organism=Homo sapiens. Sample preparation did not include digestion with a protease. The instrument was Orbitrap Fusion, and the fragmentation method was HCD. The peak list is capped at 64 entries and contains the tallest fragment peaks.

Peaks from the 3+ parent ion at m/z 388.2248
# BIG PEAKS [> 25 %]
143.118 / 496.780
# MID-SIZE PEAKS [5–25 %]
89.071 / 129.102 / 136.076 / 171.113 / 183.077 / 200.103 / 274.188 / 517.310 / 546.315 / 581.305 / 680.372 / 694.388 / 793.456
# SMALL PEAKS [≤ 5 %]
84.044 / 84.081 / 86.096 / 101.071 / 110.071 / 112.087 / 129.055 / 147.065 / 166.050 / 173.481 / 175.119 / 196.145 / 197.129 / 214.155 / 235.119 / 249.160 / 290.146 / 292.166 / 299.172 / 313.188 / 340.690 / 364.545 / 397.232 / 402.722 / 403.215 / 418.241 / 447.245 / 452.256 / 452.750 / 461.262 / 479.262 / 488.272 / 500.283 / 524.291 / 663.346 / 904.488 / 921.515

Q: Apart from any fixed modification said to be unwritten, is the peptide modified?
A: Negative.

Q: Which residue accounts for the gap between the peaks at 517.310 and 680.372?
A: The spacing of 163.062 matches tyrosine (Y), whose residue mass is 163.063.

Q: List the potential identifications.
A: AVAQLYKDRV
Reliability: near certain

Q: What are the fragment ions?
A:
84.044,Q-NH3 immonium
84.081,K-NH3 immonium
86.096,L/I immonium
101.071,Q immonium
112.087,R-NH3 immonium
136.076,Y immonium
143.118,a2
171.113,b2
200.103,int(AQ)
214.155,a3
274.188,y2
292.166,int(YK)
299.172,int(VAQ)
313.188,int(AQL)
340.690,y5++
364.545,y9+++
397.232,y6++
452.256,y7-H2O++
452.750,y7-NH3++
461.262,y7++
488.272,y8-NH3++
496.780,y8++
500.283,y4-NH3
517.310,y4
546.315,y9++
663.346,y5-NH3
680.372,y5
793.456,y6
904.488,y7-NH3
921.515,y7